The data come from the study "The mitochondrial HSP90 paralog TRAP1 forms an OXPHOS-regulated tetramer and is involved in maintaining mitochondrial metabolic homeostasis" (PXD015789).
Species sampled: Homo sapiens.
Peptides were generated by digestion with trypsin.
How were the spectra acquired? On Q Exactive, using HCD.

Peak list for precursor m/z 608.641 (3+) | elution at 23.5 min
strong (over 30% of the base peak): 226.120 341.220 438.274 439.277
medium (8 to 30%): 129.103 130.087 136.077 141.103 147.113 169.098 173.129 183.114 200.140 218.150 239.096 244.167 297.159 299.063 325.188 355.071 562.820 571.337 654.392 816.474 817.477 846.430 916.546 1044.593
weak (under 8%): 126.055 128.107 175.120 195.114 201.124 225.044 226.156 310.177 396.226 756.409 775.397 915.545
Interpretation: VTTEQYQKAAEEVEAK (0.90)
Theoretical neutral mass: 1822.8949 Da
Share of listed intensity explained: 20%
Backbone bonds with an ion: 5 of 15
Protein: MICOS complex subunit MIC19 (CHCHD3, Q9NX63)
Protein's organism: Homo sapiens
Peak labels:
129.103	y1-H2O
130.087	y1-NH3
136.077	immonium Y
147.113	y1
173.129	a2
183.114	b2-H2O
200.140	y2-H2O
201.124	b2
218.150	y2
775.397	y7
846.430	y8